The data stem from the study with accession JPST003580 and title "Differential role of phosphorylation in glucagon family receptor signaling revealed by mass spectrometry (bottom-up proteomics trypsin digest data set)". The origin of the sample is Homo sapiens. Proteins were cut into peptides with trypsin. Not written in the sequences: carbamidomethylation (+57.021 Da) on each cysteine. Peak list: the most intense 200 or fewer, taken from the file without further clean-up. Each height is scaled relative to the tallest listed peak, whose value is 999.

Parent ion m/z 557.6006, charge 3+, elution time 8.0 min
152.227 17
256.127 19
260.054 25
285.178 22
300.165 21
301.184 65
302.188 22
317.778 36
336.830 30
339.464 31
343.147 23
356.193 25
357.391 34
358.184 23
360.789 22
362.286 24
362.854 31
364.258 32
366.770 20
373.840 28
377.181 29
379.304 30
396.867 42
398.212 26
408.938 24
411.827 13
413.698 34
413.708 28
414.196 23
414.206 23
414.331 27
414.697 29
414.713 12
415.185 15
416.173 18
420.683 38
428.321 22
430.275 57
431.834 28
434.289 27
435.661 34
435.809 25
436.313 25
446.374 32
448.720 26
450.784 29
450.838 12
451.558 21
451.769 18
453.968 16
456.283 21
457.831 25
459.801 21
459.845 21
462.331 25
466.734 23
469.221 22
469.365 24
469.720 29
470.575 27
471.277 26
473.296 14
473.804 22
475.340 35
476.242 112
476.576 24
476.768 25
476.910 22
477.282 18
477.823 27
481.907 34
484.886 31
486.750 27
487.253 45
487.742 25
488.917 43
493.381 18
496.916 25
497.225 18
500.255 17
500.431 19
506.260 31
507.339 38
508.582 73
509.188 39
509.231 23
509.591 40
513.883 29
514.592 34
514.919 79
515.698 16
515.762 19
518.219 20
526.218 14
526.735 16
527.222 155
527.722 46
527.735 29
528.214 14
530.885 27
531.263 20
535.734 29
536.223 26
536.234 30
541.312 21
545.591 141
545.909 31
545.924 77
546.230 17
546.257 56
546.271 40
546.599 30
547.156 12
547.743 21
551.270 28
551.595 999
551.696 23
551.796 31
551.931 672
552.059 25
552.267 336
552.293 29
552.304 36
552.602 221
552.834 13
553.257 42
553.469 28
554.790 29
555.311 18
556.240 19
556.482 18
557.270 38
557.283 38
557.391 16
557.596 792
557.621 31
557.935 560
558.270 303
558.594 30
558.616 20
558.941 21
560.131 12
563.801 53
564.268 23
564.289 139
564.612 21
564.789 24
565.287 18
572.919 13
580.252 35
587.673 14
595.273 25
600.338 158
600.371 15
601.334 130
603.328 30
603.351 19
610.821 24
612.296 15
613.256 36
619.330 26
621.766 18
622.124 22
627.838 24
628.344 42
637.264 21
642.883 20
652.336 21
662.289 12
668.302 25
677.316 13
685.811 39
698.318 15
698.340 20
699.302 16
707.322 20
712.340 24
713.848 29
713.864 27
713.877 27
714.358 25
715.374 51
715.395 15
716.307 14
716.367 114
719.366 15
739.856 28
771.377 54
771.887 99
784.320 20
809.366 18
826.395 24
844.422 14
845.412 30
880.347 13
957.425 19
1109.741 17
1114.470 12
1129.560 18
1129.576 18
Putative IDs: {"EDGN[Deamidated]KPGKEDGNKPGK": "35%"}
Interpreted peaks:
| m/z | ion |
|---|---|
| 551.595 | precursor-H2O³⁺ |
| 551.931 | precursor-H2O³⁺+i |
| 552.267 | precursor-H2O³⁺+2i |
| 552.602 | precursor-H2O³⁺+3i |
| 600.338 | y6 |
| 527.222 | b10-H2O²⁺ |
| 476.242 | y14³⁺ |
| 301.184 | y3 |
| 771.377 | y15²⁺ |
| 563.801 | y11²⁺ |
| 715.374 | y7 |
| 527.722 | b10-H2O²⁺+i |
| 685.811 | b13²⁺ |
| 613.256 | b12-NH3²⁺ |
| 506.260 | y10-H2O²⁺ |
| 536.234 | b10²⁺ |
| 554.790 | y11-H2O²⁺ |
| 469.720 | b9-H2O²⁺ |
| 413.708 | y8-H2O²⁺ |
| 486.750 | y9²⁺ |
| 713.864 | y14²⁺ |
| 619.330 | y12-NH3²⁺ |
| 476.576 | y14³⁺+i |
| 627.838 | y12²⁺ |
| 826.395 | y8-H2O |
| 358.184 | y7²⁺ |
| 414.206 | y8-H2O²⁺+i |
| 476.910 | y14³⁺+2i |
| 302.188 | y3+i |
| 300.165 | int. GNK |
| 698.340 | y7-NH3 |
| 809.366 | b8-H2O |
| 621.766 | b12²⁺ |
| 416.173 | int. DGN[Deamidated]K |
| 699.302 | b7 |
| 844.422 | y8 |